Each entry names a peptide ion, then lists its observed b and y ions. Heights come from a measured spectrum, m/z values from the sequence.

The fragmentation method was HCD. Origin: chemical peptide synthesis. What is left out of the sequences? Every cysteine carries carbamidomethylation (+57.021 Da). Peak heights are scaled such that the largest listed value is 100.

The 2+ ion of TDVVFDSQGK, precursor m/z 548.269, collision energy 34
(147.113 49) "y1", (204.134 34) "y2", (217.082 100) "b2", (316.150 65) "b3", (332.193 7) "y3"
(419.225 41) "y4", (440.232 12) "y8(2+)", (534.252 32) "y5", (681.320 86) "y6", (780.389 60) "y7"
(879.457 25) "y8", (994.484 6) "y9"

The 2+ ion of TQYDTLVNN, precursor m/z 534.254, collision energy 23
(133.061 50) "y1", (230.114 16) "b2", (247.104 100) "y2", (346.172 15) "y3", (722.336 66) "b6"
(821.404 35) "b7"

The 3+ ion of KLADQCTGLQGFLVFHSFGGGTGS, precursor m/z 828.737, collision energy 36
(106.050 54) "y1", (163.071 83) "y2", (242.186 8) "b2", (264.119 20) "y3", (313.223 11) "b3"
(428.250 26) "b4", (435.183 8) "y6", (494.250 13) "b9(2+)", (556.309 22) "b5", (586.790 47) "b11(2+)"
(660.324 9) "b12(2+)", (716.340 19) "b6", (716.866 10) "b13(2+)", (806.343 25) "y9", (817.387 17) "b7"
(874.409 100) "b8", (953.411 24) "y10", (987.493 71) "b9", (1052.480 24) "y11", (1115.551 25) "b10"
(1165.564 13) "y12", (1172.573 48) "b11", (1319.641 26) "b12", (1369.654 10) "y14", (1432.725 10) "b13"

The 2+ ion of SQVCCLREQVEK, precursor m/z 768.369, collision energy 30
(147.113 29) "y1", (216.098 100) "b2", (276.155 32) "y2", (315.166 20) "b3", (375.224 17) "y3"
(475.197 3) "b4", (503.282 10) "y4", (581.261 22) "b9(2+)", (611.289 22) "y9(2+)", (630.795 8) "b10(2+)"
(632.325 6) "y5", (660.824 40) "y10(2+)", (695.316 4) "b11(2+)", (724.853 3) "y11(2+)", (788.426 16) "y6"
(901.510 6) "y7", (904.413 7) "b7", (1033.455 14) "b8", (1061.541 23) "y8", (1161.514 26) "b9"
(1221.571 55) "y9", (1260.582 40) "b10", (1320.640 34) "y10", (1389.625 40) "b11"

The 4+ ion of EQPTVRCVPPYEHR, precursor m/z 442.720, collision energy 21
(156.593 1) "y2(2+)", (175.119 2) "y1", (258.108 7) "b2", (312.178 4) "y2", (399.698 33) "y6(2+)"
(405.201 5) "y9(3+)", (438.224 8) "y10(3+)", (441.220 3) "y3", (471.907 6) "y11(3+)", (485.742 1) "b8(2+)"
(504.258 100) "y12(3+)", (534.269 1) "b9(2+)", (604.284 5) "y4", (656.833 1) "y10(2+)", (701.337 14) "y5"
(707.356 3) "y11(2+)", (798.389 9) "y6"

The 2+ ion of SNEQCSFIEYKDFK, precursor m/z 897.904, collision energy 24
(147.113 25) "y1", (202.082 21) "b2", (294.181 100) "y2", (331.125 35) "b3", (409.208 39) "y3"
(459.183 21) "b4", (537.303 41) "y4", (619.214 16) "b5", (668.816 9) "y10(2+)", (700.366 44) "y5"
(732.845 23) "y11(2+)", (751.317 7) "b12(2+)", (797.366 29) "y12(2+)", (829.409 57) "y6", (854.388 9) "y13(2+)"
(942.493 26) "y7", (966.399 14) "b8", (1089.562 26) "y8", (1095.441 7) "b9", (1176.594 48) "y9"
(1258.505 11) "b10", (1336.624 58) "y10", (1501.626 33) "b12", (1648.695 13) "b13"

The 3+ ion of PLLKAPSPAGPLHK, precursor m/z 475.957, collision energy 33
(147.113 27) "y1", (211.144 69) "b2", (247.658 7) "y4(2+)", (262.184 4) "b5(2+)", (276.169 8) "y5(2+)"
(284.172 40) "y2", (310.710 16) "b6(2+)", (324.228 23) "b3", (354.226 32) "b7(2+)", (360.214 100) "y7(2+)"
(397.256 5) "y3", (402.753 22) "b8(2+)", (403.730 2) "y8(2+)", (438.271 12) "b9(2+)", (452.256 13) "y9(2+)"
(452.323 20) "b4", (466.782 11) "b10(2+)", (487.775 14) "y10(2+)", (494.309 21) "y4", (515.308 7) "b11(2+)"
(523.360 35) "b5", (551.330 81) "y5", (551.822 21) "y11(2+)", (608.364 24) "y12(2+)", (620.413 3) "b6"
(622.367 68) "y6", (664.906 15) "y13(2+)", (707.445 34) "b7", (719.420 90) "y7", (806.452 20) "y8"
(903.505 49) "y9", (932.556 7) "b10", (974.542 26) "y10", (1102.637 3) "y11", (1142.693 2) "b12"

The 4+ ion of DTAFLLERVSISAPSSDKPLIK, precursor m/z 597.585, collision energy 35
(147.113 68) "y1", (187.144 3) "y3(2+)", (217.082 46) "b2", (260.197 22) "y2", (288.119 12) "b3"
(299.718 2) "y5(2+)", (373.281 3) "y3", (400.747 2) "y7(2+)", (435.187 4) "b4", (444.263 5) "y8(2+)"
(448.257 2) "y13(3+)", (470.334 18) "y4", (473.753 2) "b8(2+)", (492.790 100) "y9(2+)", (528.308 12) "y10(2+)"
(533.314 3) "y15(3+)", (571.824 8) "y11(2+)", (576.328 9) "y16(3+)", (614.023 11) "y17(3+)", (623.346 3) "b11(2+)"
(651.717 11) "y18(3+)", (700.740 8) "y19(3+)", (724.419 6) "y20(3+)", (800.488 8) "y7", (887.520 13) "y8"
(920.531 7) "y17(2+)", (977.073 5) "y18(2+)", (984.572 25) "y9", (1055.609 2) "y10"

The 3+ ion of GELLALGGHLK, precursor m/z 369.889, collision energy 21
(147.113 5) "y1", (187.071 67) "b2", (199.132 1) "y3(2+)", (256.153 9) "y5(2+)", (260.197 4) "y2"
(300.155 18) "b3", (312.695 21) "y6(2+)", (348.214 31) "y7(2+)", (397.256 2) "y3", (404.756 40) "y8(2+)"
(413.239 2) "b4", (454.277 6) "y4", (461.298 41) "y9(2+)", (484.277 3) "b5", (511.299 80) "y5"
(624.383 54) "y6", (695.420 100) "y7", (808.504 11) "y8"

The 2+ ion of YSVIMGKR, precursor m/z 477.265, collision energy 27
(175.119 10) "y1", (246.142 1) "y4(2+)", (251.103 39) "b2", (302.684 10) "y5(2+)", (303.214 1) "y2"
(350.171 18) "b3", (352.218 44) "y6(2+)", (360.235 32) "y3", (395.734 41) "y7(2+)", (463.255 7) "b4"
(491.276 83) "y4", (594.296 1) "b5", (604.360 100) "y5", (703.428 61) "y6", (779.412 1) "b7"
(790.460 44) "y7"

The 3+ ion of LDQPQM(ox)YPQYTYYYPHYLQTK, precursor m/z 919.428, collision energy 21
(147.113 2) "y1", (229.118 8) "b2", (248.160 2) "y2", (357.177 42) "b3", (376.219 2) "y3"
(443.743 7) "y7(2+)", (525.274 7) "y8(2+)", (582.288 4) "b5", (606.806 3) "y9(2+)", (688.338 7) "y10(2+)"
(729.324 9) "b6", (738.862 6) "y11(2+)", (789.425 2) "y6", (820.393 3) "y12(2+)", (884.422 3) "y13(2+)"
(886.478 24) "y7", (892.387 18) "b7", (932.949 50) "y14(2+)", (1014.481 27) "y15(2+)", (1049.542 9) "y8"
(1087.998 12) "y16(2+)", (1117.498 2) "b9", (1152.027 4) "y17(2+)", (1191.033 2) "b18(2+)", (1200.554 100) "y18(2+)"
(1212.605 8) "y9", (1264.583 3) "y19(2+)", (1280.562 4) "b10", (1305.586 2) "b20(2+)", (1375.668 4) "y10"
(1476.716 2) "y11", (1707.736 2) "b13"